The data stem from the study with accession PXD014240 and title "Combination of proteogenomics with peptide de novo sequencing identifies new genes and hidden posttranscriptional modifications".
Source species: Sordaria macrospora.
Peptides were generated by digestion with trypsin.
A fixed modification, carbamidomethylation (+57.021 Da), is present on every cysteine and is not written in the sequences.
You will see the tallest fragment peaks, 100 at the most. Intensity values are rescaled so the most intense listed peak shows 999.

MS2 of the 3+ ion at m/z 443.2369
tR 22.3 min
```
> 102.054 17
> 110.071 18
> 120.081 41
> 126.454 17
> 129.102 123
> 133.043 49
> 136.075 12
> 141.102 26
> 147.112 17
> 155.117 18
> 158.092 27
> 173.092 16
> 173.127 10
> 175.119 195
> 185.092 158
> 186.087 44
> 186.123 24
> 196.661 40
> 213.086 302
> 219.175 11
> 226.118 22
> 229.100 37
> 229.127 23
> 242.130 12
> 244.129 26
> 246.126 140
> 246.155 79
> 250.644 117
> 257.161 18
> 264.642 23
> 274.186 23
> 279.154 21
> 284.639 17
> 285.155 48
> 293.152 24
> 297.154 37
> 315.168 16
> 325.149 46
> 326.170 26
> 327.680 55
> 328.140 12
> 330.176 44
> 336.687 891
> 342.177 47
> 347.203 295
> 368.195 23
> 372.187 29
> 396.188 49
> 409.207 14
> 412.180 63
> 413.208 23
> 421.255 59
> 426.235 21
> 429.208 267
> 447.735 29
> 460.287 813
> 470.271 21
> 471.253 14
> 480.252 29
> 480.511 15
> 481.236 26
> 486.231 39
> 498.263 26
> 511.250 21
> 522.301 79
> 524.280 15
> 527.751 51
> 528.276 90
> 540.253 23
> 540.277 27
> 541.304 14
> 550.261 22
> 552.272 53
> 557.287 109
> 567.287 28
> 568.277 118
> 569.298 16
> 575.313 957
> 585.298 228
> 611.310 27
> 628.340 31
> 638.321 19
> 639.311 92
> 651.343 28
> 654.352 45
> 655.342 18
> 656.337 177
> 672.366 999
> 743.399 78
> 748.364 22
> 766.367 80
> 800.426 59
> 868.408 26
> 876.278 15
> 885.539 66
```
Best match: DKANVGAPDLTAR - 98%
Modified residues: none
Theoretical neutral mass: 1326.6892 Da
Matched intensity: 78%
Bonds covered: 11 of 12
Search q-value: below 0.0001
From protein: HIT-type domain-containing protein (SMACR_00386, A0A8S8ZL99)
Precursor neutral mass: 1326.689 Da
Ions assigned:
ion	m/z
y6+	672.366
y5+	575.313
y6++	336.687
y4+	460.287
internal PD	213.086
y3+	347.203
b4+	429.208
b6+	585.298
y1+	175.119
b7+	656.337
internal PD-CO	185.092
b6-NH3+	568.277
b7-NH3+	639.311
b5+	528.276
y2+	246.155
y7+	743.399
b4-NH3+	412.180
y8+	800.426
y6-H2O++	327.680
internal ANV	285.155
internal ANVG	342.177
y6-H2O+	654.352
internal AN	186.087
y3-NH3+	330.176
b3-H2O+	297.154
a7+	628.340
b6-H2O+	567.287
y1-NH3+	158.092
internal PDL	326.170
y10-H2O++	498.263
b9+	868.408
b2+	244.129
b6++	293.152
y2-NH3+	229.127
b5++	264.642
b8-H2O++	368.195
b2-H2O+	226.118
y5-H2O++	279.154
b5-NH3+	511.250
b7-H2O+	638.321
y6-NH3+	655.342
b6-NH3++	284.639
internal TA	173.092
b3+	315.168
Likely interfering peptide: CICKDETFVR [z=3] - y2+ 274.186, y3+ 421.255, y4+ 522.301, y5+ 651.343, y6+ 766.367